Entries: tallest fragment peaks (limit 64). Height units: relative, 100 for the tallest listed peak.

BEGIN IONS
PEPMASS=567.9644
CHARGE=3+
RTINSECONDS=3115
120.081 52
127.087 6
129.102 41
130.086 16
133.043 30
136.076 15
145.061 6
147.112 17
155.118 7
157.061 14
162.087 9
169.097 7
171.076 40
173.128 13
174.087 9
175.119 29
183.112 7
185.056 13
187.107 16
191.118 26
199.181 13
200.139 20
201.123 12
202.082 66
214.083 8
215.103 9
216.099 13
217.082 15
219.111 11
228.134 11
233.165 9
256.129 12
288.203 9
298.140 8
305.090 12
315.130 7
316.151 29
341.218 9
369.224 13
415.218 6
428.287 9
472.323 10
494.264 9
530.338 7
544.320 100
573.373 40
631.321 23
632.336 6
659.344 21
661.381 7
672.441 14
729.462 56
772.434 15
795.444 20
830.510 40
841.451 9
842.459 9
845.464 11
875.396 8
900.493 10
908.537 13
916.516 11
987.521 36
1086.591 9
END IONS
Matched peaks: 174.087 is a2, 175.119 is y1, 185.056 is b2-NH3, 202.082 is b2, 298.140 is VTD-H2O internal, 316.151 is VTD internal, 415.218 is VTDV internal, 494.264 is y9^2, 544.320 is y5, 659.344 is y6, 772.434 is y7, 900.493 is y8, 987.521 is y9, 1086.591 is y10
Suggested sequence: SNVTDVVSQIDPSGKR
Match probability: 0.99
Monoisotopic mass: 1700.8693 Da | Share of listed intensity explained: 31% | Backbone bonds with an ion: 8 of 15 | Protein's organism: Dreissena polymorpha | Measured neutral mass: 1700.871 Da | Order not fixed by the main ion series: S1-N2, V3-V6, P12-K15

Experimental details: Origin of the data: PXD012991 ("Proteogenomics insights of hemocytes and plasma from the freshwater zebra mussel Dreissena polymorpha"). The sample under study is from Dreissena polymorpha. The protein sample was treated with trypsin for digestion. Analysis was carried out on Q Exactive.